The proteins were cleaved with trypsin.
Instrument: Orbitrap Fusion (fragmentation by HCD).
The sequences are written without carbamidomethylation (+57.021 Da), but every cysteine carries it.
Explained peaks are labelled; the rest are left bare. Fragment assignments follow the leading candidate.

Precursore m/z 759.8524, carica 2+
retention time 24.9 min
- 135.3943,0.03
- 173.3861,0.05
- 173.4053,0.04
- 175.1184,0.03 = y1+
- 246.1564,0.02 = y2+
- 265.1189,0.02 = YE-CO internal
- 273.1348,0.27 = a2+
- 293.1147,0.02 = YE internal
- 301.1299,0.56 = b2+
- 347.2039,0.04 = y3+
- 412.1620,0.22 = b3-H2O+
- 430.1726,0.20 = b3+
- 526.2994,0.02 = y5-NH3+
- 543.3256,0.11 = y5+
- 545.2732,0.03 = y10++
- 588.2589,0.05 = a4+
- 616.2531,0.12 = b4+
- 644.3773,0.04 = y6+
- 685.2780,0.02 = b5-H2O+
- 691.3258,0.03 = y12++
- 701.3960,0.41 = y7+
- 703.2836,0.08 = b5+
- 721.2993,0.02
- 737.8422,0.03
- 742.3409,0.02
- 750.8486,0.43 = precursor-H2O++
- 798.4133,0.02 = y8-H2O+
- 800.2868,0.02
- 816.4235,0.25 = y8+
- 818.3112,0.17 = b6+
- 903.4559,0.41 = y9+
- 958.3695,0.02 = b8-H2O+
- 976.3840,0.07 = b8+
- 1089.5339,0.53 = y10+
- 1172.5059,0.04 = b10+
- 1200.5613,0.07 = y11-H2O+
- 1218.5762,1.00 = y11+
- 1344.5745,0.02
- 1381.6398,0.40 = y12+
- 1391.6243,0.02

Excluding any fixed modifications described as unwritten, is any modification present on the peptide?
Yes, it has deamidation on N6.

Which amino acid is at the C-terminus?
Arginine, written R.

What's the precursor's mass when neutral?
1517.690 Da, calculated as (m/z − 1.00728) × 2.

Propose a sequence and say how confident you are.
HYEWSN(+0.98)GTPVTAR [high]

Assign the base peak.
The peak at m/z 1218.5762 is y11+: the last 11 residues (EWSNGTPVTAR), charge 1+.

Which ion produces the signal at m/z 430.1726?
The signal at m/z 430.1726 is annotated b3+: the first 3 residues (HYE), charge 1+.

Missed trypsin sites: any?
Count: 0.